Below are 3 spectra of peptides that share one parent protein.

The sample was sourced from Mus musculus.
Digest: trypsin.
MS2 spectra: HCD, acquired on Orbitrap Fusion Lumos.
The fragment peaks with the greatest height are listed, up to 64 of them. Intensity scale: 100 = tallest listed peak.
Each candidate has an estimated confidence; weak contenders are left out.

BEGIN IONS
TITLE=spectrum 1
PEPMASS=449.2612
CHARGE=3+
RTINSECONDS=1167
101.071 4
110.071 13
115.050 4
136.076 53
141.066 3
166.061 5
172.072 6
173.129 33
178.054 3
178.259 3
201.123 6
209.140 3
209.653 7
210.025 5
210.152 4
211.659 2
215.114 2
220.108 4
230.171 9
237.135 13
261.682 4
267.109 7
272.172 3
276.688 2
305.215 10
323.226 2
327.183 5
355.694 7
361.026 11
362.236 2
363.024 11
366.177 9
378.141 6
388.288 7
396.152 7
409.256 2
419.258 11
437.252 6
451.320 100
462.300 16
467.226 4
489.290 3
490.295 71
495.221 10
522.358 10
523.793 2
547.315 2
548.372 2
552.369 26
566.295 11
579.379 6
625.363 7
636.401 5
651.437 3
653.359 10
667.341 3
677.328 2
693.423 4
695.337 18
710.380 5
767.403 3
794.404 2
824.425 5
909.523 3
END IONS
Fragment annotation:
- y1 +K[TMTpro], 451.32
- y2 +A, 522.36
- y2^2+, 261.68
- y3 +G, 579.38
- y4 +G, 636.40
- y5 +G, 693.42
- b1 +[TMTpro]-G, 362.24
- b2 +G, 419.26
- b3 +A, 490.30
- b4 +Y, 653.36
- b5 +G, 710.38
- b6 +G, 767.40
- b7 +G, 824.43
- a3, 462.30
- a4, 625.36
- internal-GG, 115.05
- internal-GGG, 172.07
- imm Y, 136.08
- whole tag, 305.22
Proposed peptides:
* [TMTpro]-GGAYGGGAK[TMTpro] | firm

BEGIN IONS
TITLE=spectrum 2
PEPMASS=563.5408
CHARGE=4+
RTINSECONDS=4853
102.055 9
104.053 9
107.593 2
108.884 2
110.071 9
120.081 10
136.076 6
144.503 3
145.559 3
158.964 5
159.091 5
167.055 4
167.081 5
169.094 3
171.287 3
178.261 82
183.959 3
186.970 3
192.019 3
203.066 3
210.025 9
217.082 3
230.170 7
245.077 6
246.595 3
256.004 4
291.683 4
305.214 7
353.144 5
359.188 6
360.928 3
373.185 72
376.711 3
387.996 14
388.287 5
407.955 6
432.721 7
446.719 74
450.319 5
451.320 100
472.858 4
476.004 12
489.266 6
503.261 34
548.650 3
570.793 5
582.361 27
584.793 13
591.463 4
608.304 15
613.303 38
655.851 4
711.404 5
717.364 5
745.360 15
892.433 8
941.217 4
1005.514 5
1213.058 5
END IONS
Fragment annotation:
- y1 +K[TMTpro], 451.32
- y2 +M, 582.36
- y2^2+, 291.68
- y3 +E, 711.40
- b3 +[TMTpro]-GMD, 608.30
- b4 +H, 745.36
- b4^2+, 373.19
- b5 +F, 892.43
- b5^2+, 446.72
- b6 +L, 1005.51
- b6^2+, 503.26
- b7^2+ +Y, 584.79
- b8^2+ +G, 613.30
- a4, 717.36
- internal-SD, 203.07
- internal-DE-CO, 217.08
- internal-DE, 245.08
- imm E, 102.06
- imm M, 104.05
- imm H, 110.07
- imm F, 120.08
- imm Y, 136.08
- whole tag, 305.21
Proposed peptides:
* [TMTpro]-GMDHFLYGLSDEMK[TMTpro] | firm

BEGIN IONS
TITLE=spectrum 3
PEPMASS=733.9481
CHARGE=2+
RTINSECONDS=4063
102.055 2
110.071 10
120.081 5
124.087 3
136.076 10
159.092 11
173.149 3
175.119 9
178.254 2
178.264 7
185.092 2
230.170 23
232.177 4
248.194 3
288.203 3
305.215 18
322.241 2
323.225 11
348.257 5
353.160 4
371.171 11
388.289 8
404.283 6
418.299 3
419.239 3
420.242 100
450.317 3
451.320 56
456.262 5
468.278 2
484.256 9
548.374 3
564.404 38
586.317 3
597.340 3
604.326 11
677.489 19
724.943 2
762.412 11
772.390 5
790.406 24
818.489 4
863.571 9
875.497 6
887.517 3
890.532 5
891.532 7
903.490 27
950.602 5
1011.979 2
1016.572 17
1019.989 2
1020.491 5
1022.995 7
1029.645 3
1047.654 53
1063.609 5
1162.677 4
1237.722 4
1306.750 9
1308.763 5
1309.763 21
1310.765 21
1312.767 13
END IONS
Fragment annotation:
- y1 +K[TMTpro], 451.32
- y2 +I, 564.40
- y3 +I, 677.49
- y4 +W, 863.57
- y5 +S, 950.60
- y6 +P, 1047.65
- b1 +[TMTpro]-D, 420.24
- b3 +PS, 604.33
- b4 +W, 790.41
- b5 +I, 903.49
- b6 +I, 1016.57
- y6-H2O, 1029.65
- b3-H2O, 586.32
- b4-H2O, 772.39
- a4, 762.41
- a5, 875.50
- precursor-H2O^2+, 724.94
- internal-PS, 185.09
- internal-PSW-H2O, 353.16
- internal-PSW, 371.17
- internal-PSWI, 484.26
- internal-PSWII, 597.34
- imm W, 159.09
- whole tag, 305.22
Proposed peptides:
* [TMTpro]-DPSWIIK[TMTpro] | firm

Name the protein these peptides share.
Presequence protease, mitochondrial (Pitrm1, Q8K411).

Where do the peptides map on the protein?
GGAYGGGAK (902-910), GMDHFLYGLSDEMK (972-985), DPSWIIK (1030-1036).

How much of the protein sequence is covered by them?
3%, that is 30 of 1036 residues.